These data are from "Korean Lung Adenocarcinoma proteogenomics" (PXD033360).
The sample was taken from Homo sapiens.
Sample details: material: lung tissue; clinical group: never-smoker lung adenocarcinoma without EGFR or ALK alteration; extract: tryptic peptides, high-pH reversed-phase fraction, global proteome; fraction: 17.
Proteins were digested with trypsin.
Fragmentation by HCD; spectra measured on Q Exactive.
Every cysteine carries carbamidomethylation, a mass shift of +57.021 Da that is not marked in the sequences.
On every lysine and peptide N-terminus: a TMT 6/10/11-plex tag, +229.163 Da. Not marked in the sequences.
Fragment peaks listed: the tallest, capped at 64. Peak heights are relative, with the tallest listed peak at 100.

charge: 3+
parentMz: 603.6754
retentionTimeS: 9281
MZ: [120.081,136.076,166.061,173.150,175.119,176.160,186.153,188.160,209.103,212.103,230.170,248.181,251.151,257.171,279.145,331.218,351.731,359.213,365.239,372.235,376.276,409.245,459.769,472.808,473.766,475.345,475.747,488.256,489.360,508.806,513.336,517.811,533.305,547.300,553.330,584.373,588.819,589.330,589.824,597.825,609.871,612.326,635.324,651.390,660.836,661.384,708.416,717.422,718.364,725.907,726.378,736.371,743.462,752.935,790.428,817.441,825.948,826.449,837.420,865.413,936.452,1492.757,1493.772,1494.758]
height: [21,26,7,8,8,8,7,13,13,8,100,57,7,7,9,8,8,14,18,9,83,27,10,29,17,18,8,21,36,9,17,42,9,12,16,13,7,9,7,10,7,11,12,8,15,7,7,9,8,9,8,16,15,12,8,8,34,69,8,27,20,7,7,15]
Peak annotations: 376.276 = y1 +K, 489.360 = y2 +L, 472.808 = y6²⁺, 661.384 = y9²⁺ +FTE, 725.907 = y10²⁺ +E, 359.213 = b1 +E, 488.256 = b2 +E, 635.324 = b3 +F, 736.371 = b4 +T, 865.413 = b5 +E, 936.452 = b6 +A, 660.836 = b9²⁺ +LRD, 743.462 = y4-NH3, 372.235 = y4-NH3²⁺, 718.364 = b4-H2O, 331.218 = a1, 837.420 = a5, 120.081 = imm F, 230.170 = intact tag
Proposed peptides: {"EEFTEALRDLK": 0.99}
Mods: only the fixed ones
Mass error: -2.3 ppm
Explained intensity: 41%
Bond coverage: 8 of 10
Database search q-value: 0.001
Species: Homo sapiens